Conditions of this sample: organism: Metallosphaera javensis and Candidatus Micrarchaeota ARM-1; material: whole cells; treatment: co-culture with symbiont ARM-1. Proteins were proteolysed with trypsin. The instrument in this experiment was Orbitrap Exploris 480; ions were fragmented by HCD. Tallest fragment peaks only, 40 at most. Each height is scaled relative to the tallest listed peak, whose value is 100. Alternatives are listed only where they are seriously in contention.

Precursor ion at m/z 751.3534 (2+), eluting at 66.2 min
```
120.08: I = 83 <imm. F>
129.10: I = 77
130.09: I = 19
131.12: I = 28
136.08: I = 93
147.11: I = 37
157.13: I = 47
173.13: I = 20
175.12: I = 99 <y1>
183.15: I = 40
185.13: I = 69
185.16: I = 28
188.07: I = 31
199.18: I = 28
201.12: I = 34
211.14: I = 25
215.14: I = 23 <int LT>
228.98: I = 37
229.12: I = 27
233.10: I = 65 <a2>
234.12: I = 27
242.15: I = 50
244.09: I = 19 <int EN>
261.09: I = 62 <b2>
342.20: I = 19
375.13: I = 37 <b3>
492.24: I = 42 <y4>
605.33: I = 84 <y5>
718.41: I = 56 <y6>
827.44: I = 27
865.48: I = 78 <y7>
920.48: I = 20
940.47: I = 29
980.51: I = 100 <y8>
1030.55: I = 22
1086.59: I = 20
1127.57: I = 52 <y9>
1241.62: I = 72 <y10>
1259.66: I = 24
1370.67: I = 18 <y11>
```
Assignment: MENFDFILTTDR
Confidence: secure
Precursor error: +0.2 ppm
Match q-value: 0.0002
Observed mass: 1500.692 Da
Stretches of unproven order: T9-D11